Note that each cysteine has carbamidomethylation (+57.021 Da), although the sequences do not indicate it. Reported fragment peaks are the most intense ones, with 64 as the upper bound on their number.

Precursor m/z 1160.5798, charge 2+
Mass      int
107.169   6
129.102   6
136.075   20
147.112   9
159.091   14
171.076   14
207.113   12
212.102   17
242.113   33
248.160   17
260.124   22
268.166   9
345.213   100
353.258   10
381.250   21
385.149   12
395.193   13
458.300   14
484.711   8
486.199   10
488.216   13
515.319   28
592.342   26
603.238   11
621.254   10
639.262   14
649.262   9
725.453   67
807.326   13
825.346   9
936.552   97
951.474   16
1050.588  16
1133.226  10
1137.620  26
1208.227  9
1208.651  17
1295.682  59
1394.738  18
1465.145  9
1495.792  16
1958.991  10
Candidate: TSAYTDWTVSASNPNPLGLPTK
Est. probability: 0.99
Chemical formula: C103H158N26O35 | Calculated mass: 2319.1383 Da | Mass error: +2.9 ppm | Matched intensity: 82% | Neutral mass: 2319.145 Da | Order taken from the database: T1-A3, Y4-D6, P14-N15, P16-L17
Fragment matches:
y1	147.11
y2	248.16
y3	345.21
y4	458.30
y5	515.32
y7	725.45
y9	936.55
y10	1050.59
y11	1137.62
y12	1208.65
y13	1295.68
y14	1394.74
y15	1495.79
b3	260.12
b6	639.26
b7	825.35
y1-H2O	129.10
b2-H2O	171.08
b3-H2O	242.11
b6-H2O	621.25
b7-H2O	807.33
internal NP	212.10
internal PLG	268.17
internal PLGL	381.25
internal PNPLGL	592.34
imm Y	136.08
imm W	159.09

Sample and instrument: Protease for the digest: trypsin. Acquisition instrument: Orbitrap Fusion Lumos.